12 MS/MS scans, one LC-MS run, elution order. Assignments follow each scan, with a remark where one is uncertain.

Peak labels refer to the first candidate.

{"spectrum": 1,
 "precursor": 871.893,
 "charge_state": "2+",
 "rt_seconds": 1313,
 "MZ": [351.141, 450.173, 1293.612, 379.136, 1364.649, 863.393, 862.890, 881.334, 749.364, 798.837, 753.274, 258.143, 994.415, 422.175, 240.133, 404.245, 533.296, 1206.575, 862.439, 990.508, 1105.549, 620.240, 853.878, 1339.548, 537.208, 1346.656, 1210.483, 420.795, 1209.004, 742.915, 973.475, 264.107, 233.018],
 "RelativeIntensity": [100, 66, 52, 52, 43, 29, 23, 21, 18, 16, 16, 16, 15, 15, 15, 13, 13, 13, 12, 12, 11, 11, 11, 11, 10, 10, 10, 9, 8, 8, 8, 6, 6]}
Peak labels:
mz,ion
404.245,y3 +KEK
533.296,y4 +E
749.364,y6 +SE
862.439,y7 +L
990.508,y8 +Q
1105.549,y9 +D
1206.575,y10 +T
1293.612,y11 +S
1364.649,y12 +A
379.136,b4
450.173,b5 +A
537.208,b6 +S
753.274,b8 +TD
881.334,b9 +Q
994.415,b10 +L
1210.483,b12 +SE
1339.548,b13 +E
798.837,b15++ +KE
258.143,y2-H2O
973.475,y8-NH3
1346.656,y12-H2O
620.240,b7-H2O
351.141,a4
422.175,a5
862.890,p-H2O++
863.393,p-NH3++
Match: SN(-17.03)GHASTDQLSEEKEK
Est. probability: 70%
Lower-ranked matches: none in contention
Neutral mass: 1741.771 Da

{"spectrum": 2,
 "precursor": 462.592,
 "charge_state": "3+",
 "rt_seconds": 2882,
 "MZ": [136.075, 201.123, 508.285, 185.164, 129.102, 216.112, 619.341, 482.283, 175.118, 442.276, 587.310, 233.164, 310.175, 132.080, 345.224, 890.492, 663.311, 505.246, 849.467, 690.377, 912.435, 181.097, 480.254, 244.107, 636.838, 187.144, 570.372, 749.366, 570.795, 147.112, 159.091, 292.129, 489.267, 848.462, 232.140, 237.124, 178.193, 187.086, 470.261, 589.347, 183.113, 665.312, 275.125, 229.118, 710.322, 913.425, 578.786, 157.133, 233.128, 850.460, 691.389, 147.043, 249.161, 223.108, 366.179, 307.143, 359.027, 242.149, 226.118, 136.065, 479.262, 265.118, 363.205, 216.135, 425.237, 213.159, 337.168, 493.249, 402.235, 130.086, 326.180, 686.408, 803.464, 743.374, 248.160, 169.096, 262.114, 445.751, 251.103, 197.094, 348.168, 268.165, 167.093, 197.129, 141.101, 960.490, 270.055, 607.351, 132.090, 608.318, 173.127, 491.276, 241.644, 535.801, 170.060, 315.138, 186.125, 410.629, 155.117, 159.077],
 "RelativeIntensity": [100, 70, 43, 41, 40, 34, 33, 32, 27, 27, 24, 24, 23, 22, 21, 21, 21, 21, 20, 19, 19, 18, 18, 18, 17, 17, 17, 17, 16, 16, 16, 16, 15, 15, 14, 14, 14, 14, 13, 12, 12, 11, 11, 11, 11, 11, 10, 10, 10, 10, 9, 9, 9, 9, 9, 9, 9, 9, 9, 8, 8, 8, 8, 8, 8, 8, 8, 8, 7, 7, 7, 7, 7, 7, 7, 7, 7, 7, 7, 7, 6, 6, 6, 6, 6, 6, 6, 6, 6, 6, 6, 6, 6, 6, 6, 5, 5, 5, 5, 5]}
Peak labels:
mz,ion
175.118,y1 +R
232.140,y2 +G
345.224,y3 +L
482.283,y4 +H
241.644,y4++
619.341,y5 +H
690.377,y6 +A
803.464,y7 +L
402.235,y7++
890.492,y8 +S
445.751,y8++
489.267,y9++ +S
587.310,y11++ +N(-17.03)V
636.838,y12++ +V
213.159,b2 +IV
310.175,b3 +N(-17.03)
960.490,y9-NH3
185.164,a2
Match: IVN(-17.03)VSSLAHHLGR
Est. probability: 75%
Lower-ranked matches: none in contention
Neutral mass: 1384.754 Da

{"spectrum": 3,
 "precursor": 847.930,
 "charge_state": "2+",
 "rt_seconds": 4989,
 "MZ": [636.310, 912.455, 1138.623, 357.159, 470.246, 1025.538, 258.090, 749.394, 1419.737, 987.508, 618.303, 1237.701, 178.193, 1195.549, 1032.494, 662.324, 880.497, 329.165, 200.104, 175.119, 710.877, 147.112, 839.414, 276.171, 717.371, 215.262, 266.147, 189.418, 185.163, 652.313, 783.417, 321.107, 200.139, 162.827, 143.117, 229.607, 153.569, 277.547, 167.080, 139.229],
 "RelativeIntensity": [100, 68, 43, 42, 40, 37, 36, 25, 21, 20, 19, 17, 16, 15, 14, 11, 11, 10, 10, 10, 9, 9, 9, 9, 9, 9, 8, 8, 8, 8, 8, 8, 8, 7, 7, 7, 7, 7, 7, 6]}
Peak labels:
mz,ion
147.112,y1 +K
636.310,y6
749.394,y7 +I
912.455,y8 +Y
1025.538,y9 +I
1138.623,y10 +L
1237.701,y11 +V
618.303,y6-H2O
652.313,b6-H2O
839.414,p-NH3++
258.090,PC(+57.02) internal
357.159,PC(+57.02)V internal
Match: EAPC(+57.02)VLIYIPD(-18.01)GHTK
Est. probability: 60%
Lower-ranked matches: EAPC(+57.02)VLIYIPDGHT(-18.01)K (25%)
Localization is not certain.
Source protein: Bifunctional glutamate/proline--tRNA ligase (EPRS1, P07814); Position in protein: 694-708; Neutral mass: 1693.845 Da

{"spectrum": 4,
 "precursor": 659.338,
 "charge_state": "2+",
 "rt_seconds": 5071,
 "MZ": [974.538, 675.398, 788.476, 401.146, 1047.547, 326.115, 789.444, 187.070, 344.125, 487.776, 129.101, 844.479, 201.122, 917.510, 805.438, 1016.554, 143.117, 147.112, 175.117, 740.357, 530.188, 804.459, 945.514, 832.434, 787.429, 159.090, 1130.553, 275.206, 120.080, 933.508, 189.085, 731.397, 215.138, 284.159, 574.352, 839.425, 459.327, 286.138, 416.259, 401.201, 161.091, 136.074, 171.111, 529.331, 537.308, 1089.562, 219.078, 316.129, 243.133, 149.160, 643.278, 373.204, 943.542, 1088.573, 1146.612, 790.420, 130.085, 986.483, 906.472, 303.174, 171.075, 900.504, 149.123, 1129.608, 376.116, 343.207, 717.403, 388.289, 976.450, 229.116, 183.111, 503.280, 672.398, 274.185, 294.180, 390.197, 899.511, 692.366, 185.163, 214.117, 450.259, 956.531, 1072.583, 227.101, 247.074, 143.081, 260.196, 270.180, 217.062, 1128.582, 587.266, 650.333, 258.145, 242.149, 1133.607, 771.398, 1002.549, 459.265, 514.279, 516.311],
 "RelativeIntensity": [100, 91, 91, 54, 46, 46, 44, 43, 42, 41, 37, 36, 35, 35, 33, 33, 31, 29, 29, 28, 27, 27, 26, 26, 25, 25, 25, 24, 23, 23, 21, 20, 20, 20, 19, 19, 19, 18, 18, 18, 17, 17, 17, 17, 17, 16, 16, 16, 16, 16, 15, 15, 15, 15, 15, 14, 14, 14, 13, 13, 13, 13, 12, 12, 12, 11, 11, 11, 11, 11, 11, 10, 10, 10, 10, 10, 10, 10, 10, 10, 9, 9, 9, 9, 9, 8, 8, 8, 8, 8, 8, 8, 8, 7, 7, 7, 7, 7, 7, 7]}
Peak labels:
mz,ion
147.112,y1 +K
275.206,y2 +K
388.289,y3 +L
459.327,y4 +A
574.352,y5 +D
675.398,y6 +T
788.476,y7 +I
459.265,y8++ +E
974.538,y9 +G
487.776,y9++
537.308,y10++ +V
344.125,b3 +C(+39.99)TV
401.146,b4 +G
530.188,b5 +E
129.101,y1-H2O
130.085,y1-NH3
899.511,y8-H2O
900.504,y8-NH3
450.259,y8-H2O++
956.531,y9-H2O
326.115,b3-H2O
217.062,a2
316.129,a3
650.333,p-H2O++
258.145,TVG internal
286.138,VGE internal
401.201,GEIT internal
Match: C(+39.99)TVGEITDALKK
Est. probability: 75%
Lower-ranked matches: none in contention
Neutral mass: 1316.661 Da

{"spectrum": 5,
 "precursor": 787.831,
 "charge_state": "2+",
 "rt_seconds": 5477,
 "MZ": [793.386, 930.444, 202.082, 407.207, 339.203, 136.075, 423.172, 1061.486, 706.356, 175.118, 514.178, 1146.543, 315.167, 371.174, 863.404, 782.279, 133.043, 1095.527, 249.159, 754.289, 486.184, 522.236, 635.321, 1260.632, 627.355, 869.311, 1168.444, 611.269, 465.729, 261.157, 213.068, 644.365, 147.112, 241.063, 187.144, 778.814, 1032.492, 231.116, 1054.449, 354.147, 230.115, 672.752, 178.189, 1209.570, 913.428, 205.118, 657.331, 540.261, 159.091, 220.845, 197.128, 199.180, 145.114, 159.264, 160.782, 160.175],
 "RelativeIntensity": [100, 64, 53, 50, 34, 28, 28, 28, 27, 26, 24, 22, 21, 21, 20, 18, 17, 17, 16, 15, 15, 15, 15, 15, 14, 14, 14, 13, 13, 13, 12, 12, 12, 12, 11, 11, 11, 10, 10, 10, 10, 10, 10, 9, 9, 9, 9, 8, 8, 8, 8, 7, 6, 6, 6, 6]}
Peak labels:
mz,ion
175.118,y1 +R
407.207,y3 +MT
522.236,y4 +D
635.321,y5 +L
706.356,y6 +A
793.386,y7 +S
930.444,y8 +H
465.729,y8++
1061.486,y9 +M
611.269,y10++ +C(+57.02)
241.063,b2 +C(+39.99)P
354.147,b3 +L
514.178,b4 +C(+57.02)
782.279,b6 +MH
869.311,b7 +S
1168.444,b10 +ALD
913.428,y8-NH3
213.068,a2
486.184,a4
371.174,PLC(+57.02) internal
133.043,imm. C(cam)
Match: C(+39.99)PLC(+57.02)MHSALDMTR
Est. probability: 75%
Lower-ranked matches: none in contention
Neutral mass: 1573.647 Da

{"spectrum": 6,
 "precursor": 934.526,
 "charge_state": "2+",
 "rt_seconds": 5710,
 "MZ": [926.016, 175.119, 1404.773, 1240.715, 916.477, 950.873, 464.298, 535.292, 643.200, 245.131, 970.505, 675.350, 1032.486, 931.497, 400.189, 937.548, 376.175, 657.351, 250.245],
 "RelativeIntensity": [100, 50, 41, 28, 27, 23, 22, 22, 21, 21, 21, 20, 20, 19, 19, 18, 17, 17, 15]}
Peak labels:
mz,ion
175.119,y1 +R
937.548,y9
1404.773,y13
464.298,b4
1240.715,b11
926.016,p-NH3++
Match: PPLRPQQNPVLPVAGER
Est. probability: 90%
Lower-ranked matches: none in contention
PTMs: none; Intensity explained: 50%; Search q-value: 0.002; Source protein: Methionine--tRNA ligase, cytoplasmic (MARS1, P56192); Position in protein: 248-264; Neutral mass: 1867.037 Da

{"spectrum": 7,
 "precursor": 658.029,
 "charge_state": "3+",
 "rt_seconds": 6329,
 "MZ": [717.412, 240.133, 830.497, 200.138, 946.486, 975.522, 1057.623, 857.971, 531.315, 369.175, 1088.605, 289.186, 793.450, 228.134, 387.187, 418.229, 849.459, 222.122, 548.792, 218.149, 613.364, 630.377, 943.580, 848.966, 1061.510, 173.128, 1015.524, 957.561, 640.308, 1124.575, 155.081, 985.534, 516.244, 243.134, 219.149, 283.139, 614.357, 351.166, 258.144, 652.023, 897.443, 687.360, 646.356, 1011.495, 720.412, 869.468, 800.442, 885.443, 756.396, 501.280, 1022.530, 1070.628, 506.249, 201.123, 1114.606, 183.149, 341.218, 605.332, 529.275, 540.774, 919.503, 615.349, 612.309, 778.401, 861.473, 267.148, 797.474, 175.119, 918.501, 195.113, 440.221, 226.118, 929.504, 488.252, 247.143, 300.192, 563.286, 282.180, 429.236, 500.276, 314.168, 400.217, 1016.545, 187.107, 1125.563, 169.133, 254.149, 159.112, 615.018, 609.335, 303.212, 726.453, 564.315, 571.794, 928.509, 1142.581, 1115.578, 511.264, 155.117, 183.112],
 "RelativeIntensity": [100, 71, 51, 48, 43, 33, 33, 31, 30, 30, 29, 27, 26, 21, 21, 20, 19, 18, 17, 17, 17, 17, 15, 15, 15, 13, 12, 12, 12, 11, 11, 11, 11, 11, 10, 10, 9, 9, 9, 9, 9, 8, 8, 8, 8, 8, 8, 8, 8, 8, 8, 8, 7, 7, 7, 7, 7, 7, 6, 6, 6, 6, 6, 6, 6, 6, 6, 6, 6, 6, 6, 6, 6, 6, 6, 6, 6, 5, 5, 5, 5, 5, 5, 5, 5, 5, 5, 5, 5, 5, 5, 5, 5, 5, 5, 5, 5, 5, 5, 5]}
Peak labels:
mz,ion
218.149,y2 +AK
289.186,y3 +A
418.229,y4 +E
531.315,y5 +L
630.377,y6 +V
717.412,y7 +S
830.497,y8 +L
943.580,y9 +L
1057.623,y10 +N
793.450,y15++
857.971,y16++ +E
615.018,y17+++ +K
258.144,b2 +EK
387.187,b3 +E
1142.581,b10
571.794,b10++
200.138,y2-H2O
201.123,y2-NH3
400.217,y4-H2O
848.966,y16-H2O++
849.459,y16-NH3++
240.133,b2-H2O
369.175,b3-H2O
516.244,b4-H2O
897.443,b8-H2O
1011.495,b9-H2O
506.249,b9-H2O++
1124.575,b10-H2O
1125.563,b10-NH3
563.286,b10-NH3++
652.023,p-H2O+++
159.112,SV-CO internal
187.107,SV internal
226.118,D(-18.01)K internal
228.134,NL internal
243.134,LE internal
282.180,LSV-H2O internal
283.139,GD(-18.01)K internal
300.192,LSV internal
314.168,LEA internal
341.218,NLL internal
429.236,SVLE internal
615.349,y17+++ M+1
Match: EKEFGD(-18.01)KVNLLSVLEAAK
Est. probability: 85%
Lower-ranked matches: none in contention
PTMs: dehydration on D6; Intensity explained: 59%; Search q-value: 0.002; Source protein: Peroxiredoxin-like 2A (PRXL2A, Q9BRX8); Position in protein: 200-217; Neutral mass: 1971.065 Da

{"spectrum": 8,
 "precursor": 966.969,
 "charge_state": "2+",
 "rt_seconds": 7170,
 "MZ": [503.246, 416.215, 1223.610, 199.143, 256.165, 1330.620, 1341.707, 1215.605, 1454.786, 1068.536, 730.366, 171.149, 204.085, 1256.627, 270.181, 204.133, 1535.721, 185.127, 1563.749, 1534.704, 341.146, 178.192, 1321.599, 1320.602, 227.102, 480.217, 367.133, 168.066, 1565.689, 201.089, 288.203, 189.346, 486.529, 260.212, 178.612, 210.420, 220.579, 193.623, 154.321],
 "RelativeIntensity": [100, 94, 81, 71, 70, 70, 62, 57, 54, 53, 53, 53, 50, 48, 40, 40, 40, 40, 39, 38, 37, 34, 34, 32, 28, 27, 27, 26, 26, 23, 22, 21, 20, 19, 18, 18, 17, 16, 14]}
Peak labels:
mz,ion
204.133,y2 +GK
416.215,y4 +PD
503.246,y5 +S
730.366,y7 +NI
1068.536,y11
1215.605,y12 +F
1330.620,y13 +D
1534.704,y15 +GF
199.143,b2 +VV
270.181,b3 +A
171.149,a2
201.089,AE internal
Match: VVAEGFDFAN(-17.03)GINISPDGK
Est. probability: 65%
Lower-ranked matches: none in contention
Neutral mass: 1931.923 Da

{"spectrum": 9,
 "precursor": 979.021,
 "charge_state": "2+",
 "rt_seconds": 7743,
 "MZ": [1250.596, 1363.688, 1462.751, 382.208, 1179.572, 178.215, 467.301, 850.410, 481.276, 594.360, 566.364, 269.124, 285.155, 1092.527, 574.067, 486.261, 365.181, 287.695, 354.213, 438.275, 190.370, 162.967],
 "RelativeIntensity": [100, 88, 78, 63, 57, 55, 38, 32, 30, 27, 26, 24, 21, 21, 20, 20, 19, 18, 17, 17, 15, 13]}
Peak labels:
mz,ion
486.261,y4
850.410,y7 +NYS
1092.527,y9 +LE
1179.572,y10 +S
1250.596,y11 +A
1363.688,y12 +I
1462.751,y13 +V
382.208,b4
594.360,b6 +LV
365.181,b4-NH3
354.213,a4
566.364,a6
269.124,PNG internal
285.155,NGL internal
481.276,PNGLV internal
Match: LPNGLVIASLENYSPVS(+27.99)R
Est. probability: 35%
Lower-ranked matches: none in contention
Neutral mass: 1956.027 Da

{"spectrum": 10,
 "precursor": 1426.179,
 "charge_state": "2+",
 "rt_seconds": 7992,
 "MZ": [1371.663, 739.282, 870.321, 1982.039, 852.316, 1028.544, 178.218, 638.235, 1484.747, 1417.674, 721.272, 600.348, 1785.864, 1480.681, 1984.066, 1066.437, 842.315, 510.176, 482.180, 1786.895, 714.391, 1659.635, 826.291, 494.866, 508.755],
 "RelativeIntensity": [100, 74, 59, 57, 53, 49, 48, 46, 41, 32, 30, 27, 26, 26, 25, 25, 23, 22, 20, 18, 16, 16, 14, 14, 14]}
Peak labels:
mz,ion
600.348,y6
714.391,y7 +N
1028.544,y10 +VSQ
1371.663,y13 +PMD
1484.747,y14 +L
1982.039,y19
510.176,b4
638.235,b5 +Q
739.282,b6 +T
870.321,b7 +M
1066.437,b9 +PV
1480.681,b13
721.272,b6-H2O
852.316,b7-H2O
482.180,a4
1417.674,p-NH3++
Match: C(+57.02)Q(-17.03)THQTMPVTSILPMDVSQNPLASGR
Est. probability: 35%
Lower-ranked matches: none in contention
Neutral mass: 2850.343 Da

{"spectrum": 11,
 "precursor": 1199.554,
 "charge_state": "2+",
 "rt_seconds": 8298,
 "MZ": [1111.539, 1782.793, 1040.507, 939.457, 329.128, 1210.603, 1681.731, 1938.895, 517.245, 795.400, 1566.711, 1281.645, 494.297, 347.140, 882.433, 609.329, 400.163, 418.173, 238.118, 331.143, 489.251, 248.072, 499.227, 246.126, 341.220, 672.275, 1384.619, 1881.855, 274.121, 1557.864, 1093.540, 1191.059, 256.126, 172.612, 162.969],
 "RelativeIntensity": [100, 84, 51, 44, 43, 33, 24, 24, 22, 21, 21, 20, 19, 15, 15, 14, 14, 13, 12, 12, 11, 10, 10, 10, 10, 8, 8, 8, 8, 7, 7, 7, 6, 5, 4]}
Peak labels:
mz,ion
494.297,y4
609.329,y5 +D
795.400,y6 +W
882.433,y7 +S
939.457,y8 +G
1040.507,y9 +T
1111.539,y10 +A
1210.603,y11 +V
1281.645,y12 +A
1566.711,y15 +D(-18.01)GM
1681.731,y16 +D
1782.793,y17 +T
1881.855,y18 +V
1938.895,y19 +G
347.140,b3 +VSC(+57.02)
517.245,b5 +LG
1093.540,y10-H2O
329.128,b3-H2O
499.227,b5-H2O
489.251,a5
1191.059,p-NH3++
246.126,C(+57.02)L-CO internal
248.072,SC(+57.02) internal
274.121,C(+57.02)L internal
331.143,C(+57.02)LG internal
418.173,SC(+57.02)LG internal
Match: VSC(+57.02)LGVTDD(-18.01)GMAVATGSWDSFLK
Est. probability: 80%
Lower-ranked matches: VSC(+57.02)LGVTD(-18.01)DGMAVATGSWDSFLK (5%)
Localization is not certain.
Neutral mass: 2397.093 Da

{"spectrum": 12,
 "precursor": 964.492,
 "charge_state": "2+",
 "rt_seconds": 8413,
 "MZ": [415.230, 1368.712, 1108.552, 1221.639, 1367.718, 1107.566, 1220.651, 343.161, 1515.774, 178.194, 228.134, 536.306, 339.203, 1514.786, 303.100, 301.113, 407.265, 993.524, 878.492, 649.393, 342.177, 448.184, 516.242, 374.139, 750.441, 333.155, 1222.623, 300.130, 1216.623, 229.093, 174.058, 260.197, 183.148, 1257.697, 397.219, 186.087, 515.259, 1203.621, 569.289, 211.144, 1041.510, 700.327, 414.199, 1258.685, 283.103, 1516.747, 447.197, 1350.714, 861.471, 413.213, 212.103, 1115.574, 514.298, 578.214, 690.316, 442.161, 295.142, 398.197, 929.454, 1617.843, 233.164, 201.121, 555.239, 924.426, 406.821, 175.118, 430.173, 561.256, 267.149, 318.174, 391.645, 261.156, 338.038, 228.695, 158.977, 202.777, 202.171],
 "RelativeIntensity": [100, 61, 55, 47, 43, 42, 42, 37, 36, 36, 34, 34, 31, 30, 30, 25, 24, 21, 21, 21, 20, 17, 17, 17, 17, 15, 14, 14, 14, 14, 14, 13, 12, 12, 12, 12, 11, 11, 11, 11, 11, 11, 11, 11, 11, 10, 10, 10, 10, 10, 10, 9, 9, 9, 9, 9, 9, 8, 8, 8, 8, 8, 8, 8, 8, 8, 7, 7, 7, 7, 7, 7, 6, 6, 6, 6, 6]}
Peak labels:
mz,ion
260.197,y2 +LK
407.265,y3 +F
536.306,y4 +E
649.393,y5 +L
750.441,y6 +T
878.492,y7 +Q
993.524,y8 +D
1107.566,y9 +N
1220.651,y10 +L
1367.718,y11 +F
1514.786,y12 +F
228.134,b2 +IN
343.161,b3 +N(+0.98)
414.199,b4 +A
861.471,y7-NH3
1203.621,y10-NH3
301.113,NN(+0.98)A internal
448.184,NN(+0.98)AF internal
1368.712,y11 M+1
Match: INN(+0.98)AFFLNDQTLEFLK
Est. probability: 95%
Lower-ranked matches: none in contention
PTMs: deamidation on N3; Intensity explained: 38%; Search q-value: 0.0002; Source protein: Collectrin (CLTRN, Q9HBJ8); Position in protein: 112-127; Neutral mass: 1926.969 Da

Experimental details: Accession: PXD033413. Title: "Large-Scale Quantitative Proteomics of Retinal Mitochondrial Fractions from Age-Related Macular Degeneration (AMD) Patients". Material from Homo sapiens was analysed. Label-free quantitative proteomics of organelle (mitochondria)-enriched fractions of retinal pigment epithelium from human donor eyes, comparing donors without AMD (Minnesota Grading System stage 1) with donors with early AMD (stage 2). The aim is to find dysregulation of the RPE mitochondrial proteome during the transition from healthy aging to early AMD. Recorded for this sample: material: retinal pigment epithelium, organelle-enriched fraction; clinical group: early AMD (Minnesota Grading System stage 2). For digestion, trypsin was used. The instrument was Orbitrap Fusion Lumos.